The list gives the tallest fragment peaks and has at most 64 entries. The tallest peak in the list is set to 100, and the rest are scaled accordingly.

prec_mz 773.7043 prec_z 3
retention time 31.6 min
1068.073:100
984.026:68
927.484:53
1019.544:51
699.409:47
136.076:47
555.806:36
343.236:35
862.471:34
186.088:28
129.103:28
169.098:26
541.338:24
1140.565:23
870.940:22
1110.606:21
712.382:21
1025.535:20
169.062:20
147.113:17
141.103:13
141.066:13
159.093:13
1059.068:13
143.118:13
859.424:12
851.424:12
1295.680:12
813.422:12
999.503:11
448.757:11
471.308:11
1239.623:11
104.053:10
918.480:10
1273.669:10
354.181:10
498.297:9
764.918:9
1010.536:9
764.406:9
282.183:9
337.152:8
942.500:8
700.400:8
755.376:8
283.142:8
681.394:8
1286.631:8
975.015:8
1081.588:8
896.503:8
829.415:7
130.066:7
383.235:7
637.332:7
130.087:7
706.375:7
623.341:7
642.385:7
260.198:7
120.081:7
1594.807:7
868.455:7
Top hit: GLGEMNPEQLWETTM(+15.99)DPAKR
Match probability: 40%
Next best: GLGEM(+15.99)NPEQLWETTMDPAKR (20%)
The peaks do not settle the modification site.
Marked peaks for the first candidate:
159.093 → imm W
143.118 → a2
859.424 → y14 2+
471.308 → y4
104.053 → imm M
Probably co-isolated: ANPALLDRVMVDYYGTPTPVK (3+), giving y1 147.113, b2 186.088, b3 283.142, y3 343.236, y5 541.338, y6 642.385, y7 699.409, y8 862.471, y9 1025.535, b10 1081.588, y11 1239.623, b12 1295.680

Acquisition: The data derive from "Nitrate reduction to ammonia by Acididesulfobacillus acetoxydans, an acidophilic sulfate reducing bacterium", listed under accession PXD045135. The specimen is from Acididesulfobacillus acetoxydans. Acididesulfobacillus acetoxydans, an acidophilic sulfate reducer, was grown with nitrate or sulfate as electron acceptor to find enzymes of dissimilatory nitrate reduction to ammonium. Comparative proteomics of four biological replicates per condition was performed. Recorded for this sample: strain: DSM 29876; material: cells; medium: anoxic basal medium with glycerol and yeast extract; time: mid-exponential phase; treatment: sulfate as electron acceptor (20 mM sulfate). The peptides result from digestion with trypsin. Spectra were recorded on Orbitrap Exploris 480 using HCD fragmentation.